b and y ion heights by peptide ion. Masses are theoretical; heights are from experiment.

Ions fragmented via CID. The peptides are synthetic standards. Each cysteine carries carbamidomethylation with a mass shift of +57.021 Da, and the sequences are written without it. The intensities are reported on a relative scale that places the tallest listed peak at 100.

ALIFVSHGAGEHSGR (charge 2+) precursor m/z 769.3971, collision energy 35
232.140 1 y2
298.213 11 b3
319.172 6 y3
357.170 1 y7 2+
445.281 13 b4
454.210 8 y9 2+
456.231 25 y4
497.726 10 y10 2+
544.349 5 b5
547.260 9 y11 2+
585.274 6 y5
610.315 1 b12 2+
620.794 45 y12 2+
631.381 4 b6
642.295 26 y6
653.831 1 b13 2+
677.337 28 y13 2+
713.333 22 y7
825.462 11 b8
896.499 22 b9
907.413 53 y9
953.520 5 b10
994.445 100 y10
1082.563 18 b11
1093.513 23 y11
1219.622 8 b12
1240.582 12 y12
1306.654 3 b13
1353.666 1 y13

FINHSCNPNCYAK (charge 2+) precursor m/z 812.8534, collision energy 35
261.160 3 b2
375.203 6 b3
381.213 10 y3
433.695 1 y7 2+
437.187 1 b7 2+
512.262 17 b4
541.244 13 y4
557.226 3 y9 2+
599.294 19 b5
622.750 11 b10 2+
625.756 42 y10 2+
655.287 7 y5
682.777 84 y11 2+
704.282 3 b11 2+
739.319 8 y12 2+
752.340 75 y6
759.324 21 b6
866.383 27 y7
873.367 42 b7
970.420 4 b8
1026.413 53 y8
1084.463 12 b9
1113.445 100 y9
1244.494 13 b10
1250.504 22 y10
1364.547 11 y11
1407.557 10 b11
1477.631 1 y12
1478.594 15 b12

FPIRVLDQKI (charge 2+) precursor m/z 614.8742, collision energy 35
245.128 1 b2
260.197 4 y2
307.195 1 b5 2+
358.213 1 b3
358.221 1 y6 2+
363.737 1 b6 2+
388.255 23 y3
421.250 6 b7 2+
436.272 1 y7 2+
485.279 4 b8 2+
492.814 1 y8 2+
503.282 4 y4
514.314 5 b4
541.340 9 y9 2+
549.327 27 b9 2+
715.435 1 y6
726.466 19 b6
841.493 100 b7
871.536 2 y7
969.552 25 b8
984.620 1 y8
1081.673 1 y9
1097.647 1 b9

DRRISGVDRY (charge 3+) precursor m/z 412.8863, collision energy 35
182.081 3 y1
214.622 11 b3 2+
271.164 3 b4 2+
272.135 3 b2
276.642 2 y4 2+
314.680 10 b5 2+
338.182 35 y2
343.191 7 b6 2+
348.669 7 y6 2+
405.211 1 y7 2+
428.236 3 b3
450.238 100 b8 2+
453.209 22 y3
483.262 10 y8 2+
528.289 4 b9 2+
541.320 1 b4
552.278 11 y4
609.299 17 y5
628.353 1 b5
685.374 1 b6
696.331 12 y6
784.442 1 b7
809.415 3 y7
899.469 1 b8

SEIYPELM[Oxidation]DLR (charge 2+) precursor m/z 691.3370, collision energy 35
217.082 7 b2
288.203 4 y2
330.166 24 b3
332.178 1 y5 2+
396.700 1 y6 2+
403.230 1 y3
445.226 7 y7 2+
493.229 24 b4
526.758 16 y8 2+
550.265 3 y4
583.300 13 y9 2+
590.282 1 b5
647.821 1 y10 2+
663.349 2 y5
719.325 1 b6
792.392 2 y6
832.409 2 b7
889.445 100 y7
979.444 1 b8
1052.508 23 y8
1094.471 2 b9
1165.592 4 y9
1207.555 1 b10

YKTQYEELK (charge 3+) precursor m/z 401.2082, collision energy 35
147.113 14 y1
195.123 3 y3 2+
197.110 4 b3 2+
259.645 6 y4 2+
260.197 52 y2
261.140 13 b4 2+
292.166 16 b2
341.176 30 y5 2+
342.671 16 b5 2+
389.239 79 y3
393.213 90 b3
405.206 1 y6 2+
407.193 2 b6 2+
455.729 36 y7 2+
471.714 26 b7 2+
518.282 62 y4
519.777 100 y8 2+
521.272 15 b4
528.256 3 b8 2+
681.345 39 y5
684.335 6 b5
813.378 3 b6
910.452 2 y7
942.420 4 b7

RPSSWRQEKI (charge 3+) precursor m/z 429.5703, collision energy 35
132.102 6 y1
171.100 1 b3 2+
195.123 1 y3 2+
214.616 1 b4 2+
254.161 5 b2
259.153 1 y4 2+
260.197 4 y2
307.656 2 b5 2+
341.193 3 b3
385.706 16 b6 2+
389.239 1 y3
428.225 1 b4
449.736 6 b7 2+
473.759 1 y7 2+
514.257 61 b8 2+
517.275 2 y8 2+
517.298 2 y4
565.801 11 y9 2+
578.305 100 b9 2+
614.305 12 b5
673.399 1 y5
770.406 1 b6
859.478 1 y6
946.510 1 y7
1033.542 1 y8
1130.595 1 y9

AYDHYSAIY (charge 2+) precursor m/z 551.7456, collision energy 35
182.081 31 y1
235.108 1 b2
244.100 1 b4 2+
295.165 12 y2
325.632 1 b5 2+
350.135 1 b3
366.202 1 y3
369.148 1 b6 2+
404.667 1 b7 2+
434.695 1 y7 2+
453.234 1 y4
461.209 14 b8 2+
487.194 1 b4
516.227 1 y8 2+
616.298 1 y5
650.257 1 b5
737.289 3 b6
753.357 1 y6
808.326 29 b7
868.384 2 y7
921.410 100 b8
1031.447 1 y8

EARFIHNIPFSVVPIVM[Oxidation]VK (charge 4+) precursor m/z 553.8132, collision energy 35
179.098 1 b3 2+
197.112 1 y3 2+
201.087 1 b2
246.181 1 y2
246.646 1 y4 2+
252.138 1 b6 3+
290.152 1 b7 3+
303.188 1 y5 2+
309.174 1 b5 2+
351.715 97 y6 2+
357.188 1 b3
360.198 1 b9 3+
393.217 1 y3
401.249 9 y7 2+
409.221 1 b10 3+
434.725 1 b7 2+
438.231 1 b11 3+
450.783 1 y8 2+
491.267 1 b8 2+
492.285 7 y4
494.299 1 y9 2+
532.637 1 y14 3+
536.628 4 b14 3+
539.793 1 b9 2+
570.332 1 y15 3+
605.369 3 y5
607.345 1 b16 3+
613.327 1 b10 2+
616.360 1 y11 2+
617.341 1 b5
619.355 1 y16 3+
656.357 1 b17 3+
656.844 5 b11 2+
671.389 1 y17 3+
689.380 1 b18 3+
695.068 1 y18 3+
702.422 82 y6
706.378 60 b12 2+
729.923 1 y13 2+
754.399 1 b6
755.912 100 b13 2+
798.453 1 y14 2+
801.490 1 y7
804.438 1 b14 2+
860.980 1 b15 2+
868.442 1 b7
900.559 1 y8
910.515 1 b16 2+
928.529 1 y16 2+
981.526 1 b8
987.591 1 y9
1006.579 1 y17 2+
1042.098 1 y18 2+
1134.659 1 y10
1312.680 1 b11

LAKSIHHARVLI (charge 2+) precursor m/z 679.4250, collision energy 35
245.186 1 y2
313.223 1 b3
344.254 1 y3
400.255 4 b4
423.259 3 y7 2+
479.801 1 y8 2+
500.355 7 y4
507.801 12 b9 2+
513.340 7 b5
523.317 6 y9 2+
557.336 21 b10 2+
571.393 19 y5
587.364 29 y10 2+
613.878 100 b11 2+
622.883 17 y11 2+
650.398 14 b6
708.452 26 y6
787.457 9 b7
845.510 32 y7
858.494 5 b8
958.594 11 y8
1014.596 1 b9
1045.626 17 y9
1113.664 1 b10
1173.721 1 y10
1244.759 1 y11